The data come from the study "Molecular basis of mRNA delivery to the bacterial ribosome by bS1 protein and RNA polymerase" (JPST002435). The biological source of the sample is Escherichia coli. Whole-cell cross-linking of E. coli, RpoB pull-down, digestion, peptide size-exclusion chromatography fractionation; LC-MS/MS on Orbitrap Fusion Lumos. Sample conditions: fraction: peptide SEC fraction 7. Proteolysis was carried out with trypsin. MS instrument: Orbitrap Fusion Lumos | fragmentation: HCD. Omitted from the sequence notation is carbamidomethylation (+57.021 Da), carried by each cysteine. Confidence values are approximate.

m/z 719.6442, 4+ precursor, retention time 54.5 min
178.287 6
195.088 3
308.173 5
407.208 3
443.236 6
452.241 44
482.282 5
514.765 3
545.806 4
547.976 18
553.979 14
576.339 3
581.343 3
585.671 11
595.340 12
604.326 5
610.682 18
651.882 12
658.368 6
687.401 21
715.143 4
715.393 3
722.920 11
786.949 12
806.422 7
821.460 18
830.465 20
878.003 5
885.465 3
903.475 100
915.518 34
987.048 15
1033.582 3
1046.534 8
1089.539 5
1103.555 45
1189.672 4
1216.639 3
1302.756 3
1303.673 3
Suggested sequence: GHIINKGEAIGVIAAQSIGE[Methyl]PGTQLTMR - 90%
Mods: methylation on E20 | Precursor mass error: +3.2 ppm | Share of listed intensity explained: 90% | Bond coverage: 15 of 27 | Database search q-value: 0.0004 | Taxon: Escherichia coli | Order not fixed by the main ion series: G1-H2, I4-I10, G22-L25, T26-R28
Ions assigned:
407.208 → y3
806.422 → y7
903.475 → y8
452.241 → y8++
1046.534 → y9
1103.555 → y10
1216.639 → y11
1303.673 → y12
195.088 → b2
308.173 → b3
1033.582 → b10
545.806 → b11++
1189.672 → b12
595.340 → b12++
1302.756 → b13
651.882 → b13++
687.401 → b14++
722.920 → b15++
482.282 → b15+++
786.949 → b16++
830.465 → b17++
553.979 → b17+++
915.518 → b19++
610.682 → b19+++
987.048 → b20++
658.368 → b20+++
885.465 → y8-H2O
443.236 → y8-H2O++
514.765 → y9-H2O++
821.460 → b17-H2O++
878.003 → b18-H2O++
715.143 → precursor-H2O++++
715.393 → precursor-NH3++++